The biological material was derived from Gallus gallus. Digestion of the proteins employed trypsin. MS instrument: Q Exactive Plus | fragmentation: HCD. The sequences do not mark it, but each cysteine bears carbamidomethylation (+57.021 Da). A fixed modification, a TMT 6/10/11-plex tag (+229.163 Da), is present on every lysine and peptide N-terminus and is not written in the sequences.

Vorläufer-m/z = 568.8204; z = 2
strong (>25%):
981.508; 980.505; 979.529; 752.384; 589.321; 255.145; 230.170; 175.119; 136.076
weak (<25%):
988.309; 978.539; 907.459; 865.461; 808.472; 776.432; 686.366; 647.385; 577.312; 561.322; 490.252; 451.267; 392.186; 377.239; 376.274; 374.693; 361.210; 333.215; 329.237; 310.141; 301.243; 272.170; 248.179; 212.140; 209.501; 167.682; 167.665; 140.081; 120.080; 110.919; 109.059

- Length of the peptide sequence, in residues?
  A total of 7 residues.

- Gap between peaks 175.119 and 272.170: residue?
  That is a gap of 97.051, so it matches proline (P) (residue mass 97.053).

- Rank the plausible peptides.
  MEVYLPR (99%)

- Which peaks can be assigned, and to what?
  175.119	y1
272.170	y2
647.385	y5
776.432	y6
361.210	b1
490.252	b2
589.321	b3
752.384	b4
865.461	b5
255.145	y2-NH3
333.215	a1
561.322	a3
136.076	imm(Y)
230.170	tag ion

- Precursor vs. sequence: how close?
  0.0 ppm, based on a calculated m/z of 568.8204.

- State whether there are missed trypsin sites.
  Count: 0.

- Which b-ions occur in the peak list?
  b1, b2, b3, b4 and b5.